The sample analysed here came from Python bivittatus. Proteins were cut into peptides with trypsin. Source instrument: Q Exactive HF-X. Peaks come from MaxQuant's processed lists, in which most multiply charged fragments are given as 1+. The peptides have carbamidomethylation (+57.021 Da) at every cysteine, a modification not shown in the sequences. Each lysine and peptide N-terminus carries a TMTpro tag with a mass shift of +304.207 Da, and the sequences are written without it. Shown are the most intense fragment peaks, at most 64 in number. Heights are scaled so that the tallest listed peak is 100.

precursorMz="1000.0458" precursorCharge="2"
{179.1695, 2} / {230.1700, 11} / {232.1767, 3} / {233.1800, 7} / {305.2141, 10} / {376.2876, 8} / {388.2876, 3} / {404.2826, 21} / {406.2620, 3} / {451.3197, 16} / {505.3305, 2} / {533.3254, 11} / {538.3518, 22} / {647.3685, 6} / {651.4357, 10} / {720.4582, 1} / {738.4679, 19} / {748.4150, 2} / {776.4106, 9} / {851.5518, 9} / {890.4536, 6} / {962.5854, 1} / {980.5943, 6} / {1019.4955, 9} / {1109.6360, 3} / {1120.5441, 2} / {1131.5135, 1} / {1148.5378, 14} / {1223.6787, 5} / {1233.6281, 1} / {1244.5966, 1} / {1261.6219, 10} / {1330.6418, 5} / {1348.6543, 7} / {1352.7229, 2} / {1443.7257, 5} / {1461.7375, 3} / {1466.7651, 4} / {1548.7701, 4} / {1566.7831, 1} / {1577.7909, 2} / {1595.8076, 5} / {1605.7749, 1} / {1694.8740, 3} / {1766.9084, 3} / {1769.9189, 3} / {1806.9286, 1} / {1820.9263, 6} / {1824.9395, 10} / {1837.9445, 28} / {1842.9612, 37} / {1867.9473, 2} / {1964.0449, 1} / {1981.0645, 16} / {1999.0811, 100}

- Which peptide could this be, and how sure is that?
    VENENEELSLSK (confidence 99%)

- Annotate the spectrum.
  305.21 = cleaved tag, 376.29 = a1+, 404.28 = b1+, 451.32 = y1+, 505.33 = a2+, 533.33 = b2+, 538.35 = y2+, 647.37 = b3+, 651.44 = y3+, 720.46 = y4-H2O+, 738.47 = y4+, 748.42 = a4+, 776.41 = b4+, 851.55 = y5+, 890.45 = b5+, 962.59 = y6-H2O+, 980.59 = y6+, 1019.50 = b6+, 1109.64 = y7+, 1120.54 = a7+, 1131.51 = b7-NH3+, 1148.54 = b7+, 1223.68 = y8+, 1233.63 = a8+, 1244.60 = b8-NH3+, 1261.62 = b8+, 1330.64 = b9-H2O+, 1348.65 = b9+, 1352.72 = y9+, 1443.73 = b10-H2O+, 1461.74 = b10+, 1466.77 = y10+, 1548.77 = b11+, 1577.79 = y11-H2O+, 1595.81 = y11+, 1999.08 = precursor+

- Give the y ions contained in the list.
  y1, y2, y3, y4, y5, y6, y7, y8, y9, y10 and y11.

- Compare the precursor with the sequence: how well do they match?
  Against the calculated m/z of 1000.0456, the error is +0.2 ppm.